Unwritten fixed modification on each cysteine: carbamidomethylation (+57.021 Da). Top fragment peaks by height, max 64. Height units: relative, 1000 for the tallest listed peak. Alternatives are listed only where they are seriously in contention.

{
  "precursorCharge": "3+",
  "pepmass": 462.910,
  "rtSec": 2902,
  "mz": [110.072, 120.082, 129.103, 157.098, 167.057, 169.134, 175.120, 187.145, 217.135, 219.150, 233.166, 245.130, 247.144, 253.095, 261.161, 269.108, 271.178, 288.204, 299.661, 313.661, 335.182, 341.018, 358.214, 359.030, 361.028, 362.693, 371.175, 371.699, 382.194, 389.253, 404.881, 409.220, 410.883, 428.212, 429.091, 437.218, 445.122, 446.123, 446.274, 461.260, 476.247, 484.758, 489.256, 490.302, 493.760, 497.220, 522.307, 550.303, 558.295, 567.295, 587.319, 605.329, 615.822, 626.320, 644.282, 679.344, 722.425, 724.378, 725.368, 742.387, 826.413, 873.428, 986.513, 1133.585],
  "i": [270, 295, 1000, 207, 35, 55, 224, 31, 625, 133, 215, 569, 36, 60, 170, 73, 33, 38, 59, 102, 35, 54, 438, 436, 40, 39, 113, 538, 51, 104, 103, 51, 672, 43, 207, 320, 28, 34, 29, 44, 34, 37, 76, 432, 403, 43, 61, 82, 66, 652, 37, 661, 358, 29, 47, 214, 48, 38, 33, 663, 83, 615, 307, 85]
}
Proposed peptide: GVPFLMHDTTLR
Confidence: 0.90
Not ruled out: none
Elemental formula: C62H99N17O17S
Theoretical neutral mass: 1385.7126 Da
Share of listed intensity explained: 83%
Bonds covered: 10 of 11
Protein match: Glycerophosphodiester phosphodiesterase domain-containing protein 5 (GDPD5, Q8WTR4)
Organism: Homo sapiens
Order not fixed by the main ion series: G1-V2
Fragment matches: 110.072 = Imm-H, 120.082 = Imm-F, 129.103 = a_2, 157.098 = b_2, 175.120 = y_1, 217.135 = PF-CO internal, 233.166 = FL-CO internal, 245.130 = PF internal, 253.095 = HD internal, 261.161 = FL internal, 269.108 = MH internal, 271.178 = y_2-NH3, 288.204 = y_2, 358.214 = PFL internal, 362.693 = y_6-H2O++, 371.699 = y_6++, 382.194 = LMH internal, 389.253 = y_3, 410.883 = y_10+++, 428.212 = y_7-H2O++, 437.218 = y_7++, 484.758 = y_8-H2O++, 489.256 = PFLM internal, 490.302 = y_4, 493.760 = y_8++, 497.220 = LMHD internal, 558.295 = y_9-H2O++, 567.295 = y_9++, 587.319 = y_5-H2O, 605.329 = y_5, 615.822 = y_10++, 724.378 = y_6-H2O, 725.368 = y_6-NH3, 742.387 = y_6, 873.428 = y_7, 986.513 = y_8, 1133.585 = y_9

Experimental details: The sample under study is from Homo sapiens. Fragmented using HCD.